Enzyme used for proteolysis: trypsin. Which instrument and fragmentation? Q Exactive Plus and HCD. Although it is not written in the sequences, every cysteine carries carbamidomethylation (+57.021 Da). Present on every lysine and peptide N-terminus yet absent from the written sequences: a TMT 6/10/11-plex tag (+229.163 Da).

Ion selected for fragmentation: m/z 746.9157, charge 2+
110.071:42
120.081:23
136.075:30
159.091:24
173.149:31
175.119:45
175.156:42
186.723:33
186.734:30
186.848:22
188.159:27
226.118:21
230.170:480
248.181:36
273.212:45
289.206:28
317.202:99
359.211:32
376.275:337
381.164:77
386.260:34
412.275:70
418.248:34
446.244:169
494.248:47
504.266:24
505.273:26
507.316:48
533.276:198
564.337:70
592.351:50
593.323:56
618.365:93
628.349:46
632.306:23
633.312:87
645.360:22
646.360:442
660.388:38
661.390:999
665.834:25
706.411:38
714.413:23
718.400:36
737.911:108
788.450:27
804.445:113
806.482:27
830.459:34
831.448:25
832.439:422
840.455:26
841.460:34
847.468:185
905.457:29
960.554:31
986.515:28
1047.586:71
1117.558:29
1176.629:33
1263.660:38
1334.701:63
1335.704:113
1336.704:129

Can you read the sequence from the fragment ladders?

For precursor m/z 746.9157 and charge 2+: neutral mass 1491.817 Da.

y series, reading in from the C-terminus, initial value water plus a proton (19.018):
y1 376.275: +357.257 = K(+229.16)
y2 507.316: +131.041 = M
y3 564.337: +57.021 = G
y4 661.390: +97.053 = P
y5 847.468: +186.078 = W
y6 960.554: +113.086 = L/I
y7 1047.586: +87.032 = S
y8 1176.629: +129.043 = E
From the final y ion to the full peptide (MH+): 316.20 = S with the terminal +229.16

From a start of one proton (1.007), the b ions read from the N-terminal end:
b1 317.202: +316.195 = S with the terminal +229.16
b2 446.244: +129.042 = E
b3 533.276: +87.032 = S
b4 646.360: +113.084 = L/I
b5 832.439: +186.079 = W
b7 986.515: +154.076 = a mass that would fit G + P
b8 1117.558: +131.043 = M
From the last b ion to the whole peptide (MH+ - H2O): 357.26 = K(+229.16)

With a calculated mass of 1491.816 Da, SESLWPGMK is the matched peptide. These steps cannot tell L from I.

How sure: confident
Ions assigned:
159.091	immonium W
230.170	tag ion
289.206	a1
317.202	b1
376.275	y1
418.248	a2
446.244	b2
507.316	y2
533.276	b3
564.337	y3
618.365	a4
628.349	b4-H2O
646.360	b4
661.390	y4
737.911	parent-H2O++
804.445	a5
832.439	b5
847.468	y5
960.554	y6
986.515	b7
1047.586	y7
1117.558	b8
1176.629	y8